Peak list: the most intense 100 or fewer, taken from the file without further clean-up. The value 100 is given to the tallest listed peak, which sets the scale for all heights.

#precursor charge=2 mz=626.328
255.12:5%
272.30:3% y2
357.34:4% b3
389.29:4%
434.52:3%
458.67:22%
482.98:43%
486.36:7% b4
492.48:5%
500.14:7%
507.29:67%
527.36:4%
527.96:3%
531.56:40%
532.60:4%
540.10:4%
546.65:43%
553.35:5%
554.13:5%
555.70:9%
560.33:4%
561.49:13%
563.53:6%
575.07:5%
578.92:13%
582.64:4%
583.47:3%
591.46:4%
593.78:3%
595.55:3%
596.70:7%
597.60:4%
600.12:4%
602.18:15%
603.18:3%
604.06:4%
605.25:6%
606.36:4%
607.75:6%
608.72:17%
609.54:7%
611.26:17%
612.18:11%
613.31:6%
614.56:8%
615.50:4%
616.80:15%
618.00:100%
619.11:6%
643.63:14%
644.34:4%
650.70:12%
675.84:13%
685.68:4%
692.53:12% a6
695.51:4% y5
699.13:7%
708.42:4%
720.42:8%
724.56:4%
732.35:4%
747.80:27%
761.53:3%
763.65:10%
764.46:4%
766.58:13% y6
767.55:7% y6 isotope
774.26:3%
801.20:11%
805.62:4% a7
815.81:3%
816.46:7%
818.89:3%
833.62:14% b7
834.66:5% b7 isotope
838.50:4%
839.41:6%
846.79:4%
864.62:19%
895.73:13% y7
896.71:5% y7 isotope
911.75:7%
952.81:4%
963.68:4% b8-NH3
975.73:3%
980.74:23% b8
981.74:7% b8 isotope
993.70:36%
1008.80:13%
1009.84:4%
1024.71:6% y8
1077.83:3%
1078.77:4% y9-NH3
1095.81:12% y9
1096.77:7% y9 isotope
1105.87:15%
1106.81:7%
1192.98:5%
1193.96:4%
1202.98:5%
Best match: RAEEAYIFPR [99%]
Modifications: none
Formula: C57H86N16O16
Matched intensity: 15%
Cleavages seen: 7 of 9
Observed mass: 1250.641 Da

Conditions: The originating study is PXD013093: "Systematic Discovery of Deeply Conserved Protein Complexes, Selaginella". Organism(s): Selaginella moellendorffii. Sample details: run type: fraction series; material: green tissue; extract: native protein extract, size exclusion chromatography; fraction: SEC fraction 23. Protease used: trypsin. Tandem mass spectra were obtained on Orbitrap Fusion Lumos. Fragment masses are of low resolution, good to about 0.5 m/z.